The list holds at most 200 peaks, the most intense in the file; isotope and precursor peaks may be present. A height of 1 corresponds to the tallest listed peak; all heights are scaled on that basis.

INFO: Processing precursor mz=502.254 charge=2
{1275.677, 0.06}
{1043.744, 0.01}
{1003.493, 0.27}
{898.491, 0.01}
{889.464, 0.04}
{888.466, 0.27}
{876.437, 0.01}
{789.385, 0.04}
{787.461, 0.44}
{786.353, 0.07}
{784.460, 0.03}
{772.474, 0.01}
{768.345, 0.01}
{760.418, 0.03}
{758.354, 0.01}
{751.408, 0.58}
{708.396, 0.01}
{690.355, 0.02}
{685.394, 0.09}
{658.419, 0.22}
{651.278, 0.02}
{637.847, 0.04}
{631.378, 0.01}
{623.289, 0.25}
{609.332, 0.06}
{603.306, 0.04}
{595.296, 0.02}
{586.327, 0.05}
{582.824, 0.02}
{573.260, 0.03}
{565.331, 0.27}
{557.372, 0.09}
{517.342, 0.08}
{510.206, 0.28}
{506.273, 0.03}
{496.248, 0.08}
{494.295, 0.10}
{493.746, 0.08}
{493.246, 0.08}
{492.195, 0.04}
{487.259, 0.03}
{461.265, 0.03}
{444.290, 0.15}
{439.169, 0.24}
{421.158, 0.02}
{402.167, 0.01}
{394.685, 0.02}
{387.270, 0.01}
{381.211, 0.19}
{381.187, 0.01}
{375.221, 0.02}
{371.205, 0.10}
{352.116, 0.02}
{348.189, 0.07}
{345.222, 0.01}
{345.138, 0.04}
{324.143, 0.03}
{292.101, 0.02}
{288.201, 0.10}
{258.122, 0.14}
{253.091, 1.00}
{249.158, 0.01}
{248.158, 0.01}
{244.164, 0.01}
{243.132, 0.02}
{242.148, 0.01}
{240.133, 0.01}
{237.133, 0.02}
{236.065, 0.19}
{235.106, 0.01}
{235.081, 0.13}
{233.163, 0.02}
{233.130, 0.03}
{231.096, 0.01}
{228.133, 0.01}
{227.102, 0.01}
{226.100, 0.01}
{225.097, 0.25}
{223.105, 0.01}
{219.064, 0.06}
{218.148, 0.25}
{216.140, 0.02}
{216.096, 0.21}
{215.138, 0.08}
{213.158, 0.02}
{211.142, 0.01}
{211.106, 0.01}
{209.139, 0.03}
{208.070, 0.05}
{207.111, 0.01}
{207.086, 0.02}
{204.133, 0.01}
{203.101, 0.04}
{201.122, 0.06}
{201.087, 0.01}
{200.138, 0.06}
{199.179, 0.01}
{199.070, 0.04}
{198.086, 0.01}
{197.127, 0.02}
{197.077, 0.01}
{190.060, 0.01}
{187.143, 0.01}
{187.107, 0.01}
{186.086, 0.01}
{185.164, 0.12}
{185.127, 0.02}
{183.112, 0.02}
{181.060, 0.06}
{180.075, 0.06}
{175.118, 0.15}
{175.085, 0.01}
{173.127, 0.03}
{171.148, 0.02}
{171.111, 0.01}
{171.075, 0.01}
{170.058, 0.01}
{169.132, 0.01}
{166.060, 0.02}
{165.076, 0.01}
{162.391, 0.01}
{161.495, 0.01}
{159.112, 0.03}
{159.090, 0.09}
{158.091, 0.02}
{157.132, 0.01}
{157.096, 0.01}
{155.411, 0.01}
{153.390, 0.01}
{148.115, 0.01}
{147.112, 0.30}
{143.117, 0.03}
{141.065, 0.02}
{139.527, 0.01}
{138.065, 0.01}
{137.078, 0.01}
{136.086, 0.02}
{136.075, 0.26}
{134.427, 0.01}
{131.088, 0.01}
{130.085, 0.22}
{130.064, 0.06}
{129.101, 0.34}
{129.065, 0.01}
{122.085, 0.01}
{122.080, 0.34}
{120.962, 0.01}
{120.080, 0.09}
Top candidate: DHWALYAK (prob. 99%)
Mods: none
Elemental formula: C48H66N12O12
Monoisotopic mass: 1002.4923 Da
Intensity explained: 59%
Stretches of unproven order: none
Annotation: 129.101 y1-H2O, 130.085 y1-NH3, 131.088 y1-NH3 iso1, 136.075 immonium Y, 137.078 immonium Y iso1, 147.112 y1, 148.115 y1 iso1, 157.132 AL-CO internal, 159.090 immonium W, 185.127 AL internal, 200.138 y2-H2O, 201.122 y2-NH3, 207.111 YA-CO internal, 218.148 y2, 225.097 a2, 226.100 a2 iso1, 235.081 b2-H2O, 235.106 YA internal, 253.091 b2, 258.122 WA internal, 324.143 HW internal, 348.189 ALY internal, 371.205 WAL internal, 381.211 y3, 421.158 b3-H2O, 439.169 b3, 492.195 b4-H2O, 493.246 precursor-H2O++, 493.746 precursor-H2O++ iso1, 494.295 y4, 510.206 b4, 565.331 y5, 595.296 a5, 623.289 b5, 751.408 y6, 758.354 a6, 768.345 b6-H2O, 786.353 b6, 888.466 y7, 889.464 y7 iso1, 1003.493 precursor

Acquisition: Material from Arabidopsis thaliana was analysed. Co-immunoprecipitation with anti-YFP beads coupled to shotgun proteomics was used to identify proteins bound to the plastid protein MKIP1 in Arabidopsis lines expressing MKIP1-YFP, with untransformed wild-type (Col-0) plants as controls. Three independent experiments with multiple replicate plants were analysed separately. Recorded for this sample: strain: Col-0; extract: anti-YFP co-immunoprecipitate. For digestion, trypsin was used. Instrument: Q Exactive. Multiply charged fragments may be listed at their singly charged m/z, since the data were charge-deconvoluted.